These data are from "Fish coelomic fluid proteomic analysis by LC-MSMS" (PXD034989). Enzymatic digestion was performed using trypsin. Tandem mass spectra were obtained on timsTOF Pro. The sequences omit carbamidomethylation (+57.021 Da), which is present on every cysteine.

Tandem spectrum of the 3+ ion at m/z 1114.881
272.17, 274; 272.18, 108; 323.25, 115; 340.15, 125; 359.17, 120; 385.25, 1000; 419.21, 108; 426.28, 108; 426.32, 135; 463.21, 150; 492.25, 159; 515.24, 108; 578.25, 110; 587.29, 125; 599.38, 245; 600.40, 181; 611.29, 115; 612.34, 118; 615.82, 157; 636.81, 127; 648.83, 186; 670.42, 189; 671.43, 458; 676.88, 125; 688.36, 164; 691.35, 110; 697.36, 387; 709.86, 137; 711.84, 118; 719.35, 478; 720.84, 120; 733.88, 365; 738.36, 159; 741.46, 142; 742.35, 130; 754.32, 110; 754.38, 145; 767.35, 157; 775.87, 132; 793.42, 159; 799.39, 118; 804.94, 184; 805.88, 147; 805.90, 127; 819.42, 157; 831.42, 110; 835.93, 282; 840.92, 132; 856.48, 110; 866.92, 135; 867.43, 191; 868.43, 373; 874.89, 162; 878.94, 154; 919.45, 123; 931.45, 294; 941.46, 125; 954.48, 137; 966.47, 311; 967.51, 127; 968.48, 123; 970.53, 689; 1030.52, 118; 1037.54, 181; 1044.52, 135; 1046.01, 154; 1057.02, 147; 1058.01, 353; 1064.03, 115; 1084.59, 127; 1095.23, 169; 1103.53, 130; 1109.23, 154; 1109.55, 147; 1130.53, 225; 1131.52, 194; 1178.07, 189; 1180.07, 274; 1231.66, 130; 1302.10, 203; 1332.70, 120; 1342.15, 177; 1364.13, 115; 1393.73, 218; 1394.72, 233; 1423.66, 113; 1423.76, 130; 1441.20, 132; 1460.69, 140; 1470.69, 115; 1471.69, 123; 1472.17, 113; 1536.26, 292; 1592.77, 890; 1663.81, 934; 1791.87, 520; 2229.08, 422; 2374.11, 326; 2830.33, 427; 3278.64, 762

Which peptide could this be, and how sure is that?
ALQLDFYHTSLM[+15.9949]VGAAGSAYM[+15.9949]INDAATILPR (prob. 99%)

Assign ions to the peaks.
272.17 [y2]; 385.25 [y3]; 599.38 [y5]; 670.42 [y6]; 741.46 [y7]; 856.48 [y8]; 970.53 [y9]; 615.82 [y11^2]; 1393.73 [y12]; 697.36 [y12^2]; 1178.07 [y23^2]; 426.28 [b4]; 688.36 [b6]; 1592.77 [b14]; 1663.81 [b15]; 1791.87 [b17]; 1057.02 [b20^2]; 1130.53 [b21^2]; 1536.26 [b29^2]; 831.42 [y16-H2O^2]; 866.92 [y17-H2O^2]; 867.43 [y17-NH3^2]; 636.81 [b11-NH3^2]; 931.45 [b18-NH3^2]; 966.47 [b19-H2O^2]; 1364.13 [b26-NH3^2]; 1470.69 [b28-H2O^2]; 1109.23 [precursor-NH3^3]

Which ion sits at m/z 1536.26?
m/z 1536.26 is identified as b29^2, representing the first 29 residues (ALQLDFYHTSLMVGAAGSAYMINDAATIL), charge 2+.

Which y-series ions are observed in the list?
y2, y3, y5, y6, y7, y8, y9, y11, y12 and y23.